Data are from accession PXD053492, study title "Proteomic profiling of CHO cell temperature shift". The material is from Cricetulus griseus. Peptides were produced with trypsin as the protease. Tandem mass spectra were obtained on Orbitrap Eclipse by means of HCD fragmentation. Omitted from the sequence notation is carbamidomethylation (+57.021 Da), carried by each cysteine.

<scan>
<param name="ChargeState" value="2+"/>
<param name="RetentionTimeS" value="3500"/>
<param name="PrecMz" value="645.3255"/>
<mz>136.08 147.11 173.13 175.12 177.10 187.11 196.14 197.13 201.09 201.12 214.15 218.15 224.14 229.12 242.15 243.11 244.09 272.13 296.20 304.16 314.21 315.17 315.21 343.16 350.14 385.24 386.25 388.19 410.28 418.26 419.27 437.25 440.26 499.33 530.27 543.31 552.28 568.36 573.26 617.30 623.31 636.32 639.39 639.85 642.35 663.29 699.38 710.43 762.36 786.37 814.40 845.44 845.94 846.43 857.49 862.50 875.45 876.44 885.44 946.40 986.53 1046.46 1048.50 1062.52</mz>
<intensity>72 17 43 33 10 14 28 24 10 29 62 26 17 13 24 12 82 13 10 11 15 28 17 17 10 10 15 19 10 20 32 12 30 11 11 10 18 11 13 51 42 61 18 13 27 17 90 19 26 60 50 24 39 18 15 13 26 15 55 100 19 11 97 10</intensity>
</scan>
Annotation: 1048.50 y10, 699.38 y7, 244.09 ADG internal, 136.08 imm Y, 214.15 a2, 636.32 p-H2O++, 885.44 y9, 814.40 y8, 175.12 y1, 642.35 y6, 242.15 b2, 388.19 b3-NH3, 224.14 b2-H2O, 573.26 b5-H2O
Proposed peptide: QIYADGPGEALR (confidence 99%)
Matched intensity: 40%; Bond coverage: 6 of 11; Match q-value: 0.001; Cleavage: one end was not made by the enzyme; Order taken from the database: Q1-I2, P7-L11